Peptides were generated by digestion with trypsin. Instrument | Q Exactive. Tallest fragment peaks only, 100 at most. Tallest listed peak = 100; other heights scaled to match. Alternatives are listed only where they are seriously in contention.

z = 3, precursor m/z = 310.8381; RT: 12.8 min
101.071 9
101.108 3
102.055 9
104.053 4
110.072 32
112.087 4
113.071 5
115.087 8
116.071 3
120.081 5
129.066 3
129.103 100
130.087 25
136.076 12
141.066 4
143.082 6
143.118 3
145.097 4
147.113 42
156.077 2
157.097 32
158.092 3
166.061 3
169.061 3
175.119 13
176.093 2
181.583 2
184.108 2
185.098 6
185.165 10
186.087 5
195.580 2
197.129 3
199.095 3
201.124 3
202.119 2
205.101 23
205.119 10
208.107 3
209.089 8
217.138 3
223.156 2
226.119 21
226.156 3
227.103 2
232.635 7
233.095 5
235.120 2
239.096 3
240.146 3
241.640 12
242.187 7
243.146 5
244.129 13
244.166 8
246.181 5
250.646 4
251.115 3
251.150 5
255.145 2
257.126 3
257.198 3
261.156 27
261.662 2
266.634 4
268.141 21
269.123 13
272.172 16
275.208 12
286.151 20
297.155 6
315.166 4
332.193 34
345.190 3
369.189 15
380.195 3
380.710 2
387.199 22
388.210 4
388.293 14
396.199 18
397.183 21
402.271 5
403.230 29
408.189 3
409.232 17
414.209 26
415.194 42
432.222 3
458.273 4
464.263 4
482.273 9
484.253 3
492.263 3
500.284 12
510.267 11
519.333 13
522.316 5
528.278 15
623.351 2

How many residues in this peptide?
Its length is 8 residues.

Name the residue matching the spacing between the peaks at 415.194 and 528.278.
Observed difference: 113.084. Matching residue: leucine or isoleucine (L/I). Residue mass: 113.084.

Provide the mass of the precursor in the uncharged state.
Using (m/z − 1.00728) × 3, the mass is 929.492 Da.

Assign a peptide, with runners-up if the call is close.
EREIAANK [very high]

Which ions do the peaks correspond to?
Imm-K 101.108 | a1 102.055 | Imm-R-17 112.087 | y1-18 129.103 | y1-17 130.087 | y1 147.113 | b3-18^2+ 199.095 | y4^2+ 202.119 | y2-18 243.146 | y2-17 244.129 | internal-AAN 257.126 | y2 261.156 | b2-18 268.141 | b2-17 269.123 | b2 286.151 | y3-17 315.166 | y3 332.193 | a3 387.199 | b3-18 397.183 | y4 403.230 | b3 415.194 | a4 500.284 | b4-18 510.267 | b4 528.278